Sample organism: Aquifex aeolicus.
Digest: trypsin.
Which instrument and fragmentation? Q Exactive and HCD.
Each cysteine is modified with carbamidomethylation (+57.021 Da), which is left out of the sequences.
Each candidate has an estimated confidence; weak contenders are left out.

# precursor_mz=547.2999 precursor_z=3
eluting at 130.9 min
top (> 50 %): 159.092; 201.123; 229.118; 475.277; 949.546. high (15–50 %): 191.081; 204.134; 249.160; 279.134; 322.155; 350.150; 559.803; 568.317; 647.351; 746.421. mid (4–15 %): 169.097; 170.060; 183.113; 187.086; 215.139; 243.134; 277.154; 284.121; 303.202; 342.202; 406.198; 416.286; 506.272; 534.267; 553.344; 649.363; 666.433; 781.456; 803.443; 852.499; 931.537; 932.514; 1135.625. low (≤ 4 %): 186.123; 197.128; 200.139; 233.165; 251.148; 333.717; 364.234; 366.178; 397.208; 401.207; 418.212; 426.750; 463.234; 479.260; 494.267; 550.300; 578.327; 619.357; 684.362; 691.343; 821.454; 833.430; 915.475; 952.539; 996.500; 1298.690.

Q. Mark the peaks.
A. 204.13 is y2 +GK, 303.20 is y3 +V, 416.29 is y4 +L, 553.34 is y5 +H, 666.43 is y6 +L, 333.72 is y6++, 781.46 is y7 +D, 852.50 is y8 +A, 426.75 is y8++, 949.55 is y9 +P, 475.28 is y9++, 1135.63 is y10 +W, 568.32 is y10++, 1298.69 is y11 +Y, 229.12 is b2 +VE, 342.20 is b3 +I, 691.34 is b5 +YW, 186.12 is y2-H2O, 931.54 is y9-H2O, 932.51 is y9-NH3, 559.80 is y10-NH3++, 201.12 is a2, 169.10 is int(PA), 215.14 is int(EI-CO), 243.13 is int(EI), 249.16 is int(IY-CO), 251.15 is int(LH), 277.15 is int(IY), 284.12 is int(PAD), 322.16 is int(YW-CO), 350.15 is int(YW), 364.23 is int(LHL), 366.18 is int(DLH), 397.21 is int(PADL), 406.20 is int(EIY), 463.23 is int(IYW), 479.26 is int(DLHL), 534.27 is int(PADLH), 647.35 is int(PADLHL), 159.09 is imm W

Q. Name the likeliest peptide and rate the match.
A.
* VEIYWPADLHLVGK	very strong

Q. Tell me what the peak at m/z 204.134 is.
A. It is y2 at m/z 204.134: the last 2 residues (GK), charge 1+.

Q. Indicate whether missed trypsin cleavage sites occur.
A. Missed cleavages: none.

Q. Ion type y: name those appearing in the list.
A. y2, y3, y4, y5, y6, y7, y8, y9, y10 and y11.